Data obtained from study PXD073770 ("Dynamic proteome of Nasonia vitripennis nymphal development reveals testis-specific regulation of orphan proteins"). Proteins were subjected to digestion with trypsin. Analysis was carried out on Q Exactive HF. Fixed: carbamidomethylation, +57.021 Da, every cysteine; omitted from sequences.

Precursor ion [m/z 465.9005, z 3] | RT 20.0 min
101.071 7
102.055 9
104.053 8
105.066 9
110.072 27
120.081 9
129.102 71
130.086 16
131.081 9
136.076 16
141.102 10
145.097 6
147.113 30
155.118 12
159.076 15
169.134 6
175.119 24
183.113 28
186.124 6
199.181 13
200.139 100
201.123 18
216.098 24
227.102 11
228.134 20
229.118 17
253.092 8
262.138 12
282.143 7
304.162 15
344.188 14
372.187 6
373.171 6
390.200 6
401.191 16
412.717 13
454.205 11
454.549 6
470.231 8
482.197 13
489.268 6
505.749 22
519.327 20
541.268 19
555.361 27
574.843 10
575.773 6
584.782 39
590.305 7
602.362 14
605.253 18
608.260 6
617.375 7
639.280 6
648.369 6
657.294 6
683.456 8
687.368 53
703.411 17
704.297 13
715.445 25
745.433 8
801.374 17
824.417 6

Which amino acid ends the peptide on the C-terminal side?
K (lysine).

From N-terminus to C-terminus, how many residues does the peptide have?
The peptide is 13 residues long.

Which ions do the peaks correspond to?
[(147.113, "y1"), (262.138, "y2"), (390.200, "y3"), (489.268, "y4"), (687.368, "y6"), (344.188, "y6 2+"), (824.417, "y7"), (412.717, "y7 2+"), (470.231, "y8 2+"), (505.749, "y9 2+"), (541.268, "y10 2+"), (584.782, "y11 2+"), (228.134, "b2"), (129.102, "y1-H2O"), (130.086, "y1-NH3"), (372.187, "y3-H2O"), (373.171, "y3-NH3"), (575.773, "y11-H2O 2+"), (200.139, "a2"), (131.081, "int SA-CO"), (159.076, "int SA"), (183.113, "int LS-H2O"), (201.123, "int LS"), (253.092, "int DH"), (101.071, "immonium Q"), (110.072, "immonium H")]

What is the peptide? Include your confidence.
NLSAADHPTVQDK
Conf.: 0.99

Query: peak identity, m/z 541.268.
The identity of the m/z 541.268 peak is y10 2+: the last 10 residues (AADHPTVQDK), charge 2+.

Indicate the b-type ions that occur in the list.
b2.